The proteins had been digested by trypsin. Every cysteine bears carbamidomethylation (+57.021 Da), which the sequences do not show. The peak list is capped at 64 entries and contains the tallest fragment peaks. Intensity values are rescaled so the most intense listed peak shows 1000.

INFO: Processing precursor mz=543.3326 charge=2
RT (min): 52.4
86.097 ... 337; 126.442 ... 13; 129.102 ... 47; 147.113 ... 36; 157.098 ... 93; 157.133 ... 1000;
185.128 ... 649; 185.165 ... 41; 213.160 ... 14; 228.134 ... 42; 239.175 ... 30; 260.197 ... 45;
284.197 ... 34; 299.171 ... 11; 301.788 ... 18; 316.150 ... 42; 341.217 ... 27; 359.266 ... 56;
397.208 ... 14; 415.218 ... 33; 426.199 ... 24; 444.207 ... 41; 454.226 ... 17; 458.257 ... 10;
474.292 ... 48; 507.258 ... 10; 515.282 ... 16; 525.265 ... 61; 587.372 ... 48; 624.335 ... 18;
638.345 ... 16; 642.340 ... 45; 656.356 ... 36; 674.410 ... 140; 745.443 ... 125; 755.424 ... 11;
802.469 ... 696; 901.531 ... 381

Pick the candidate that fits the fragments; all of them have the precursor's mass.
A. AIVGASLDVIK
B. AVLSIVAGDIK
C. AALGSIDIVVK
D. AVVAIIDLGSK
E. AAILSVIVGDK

Result: A, AIVGASLDVIK. Matched b and y ions per candidate: 12 for A, 4 for B, 1 for C, 3 for D and 1 for E.

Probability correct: 99%
Fragment ions:
ion	m/z
a2+	157.133
y8+	802.469
b2+	185.128
y9+	901.531
Imm-L/I	86.097
y6+	674.410
y7+	745.443
int. VG	157.098
y3+	359.266
y5+	587.372
y4+	474.292
y1-H2O+	129.102
y2+	260.197
int. SLD	316.150
int. VGA	228.134
int. IV-CO	185.165
y1+	147.113
b3+	284.197
int. SLDV	415.218
b4+	341.217
int. IV	213.160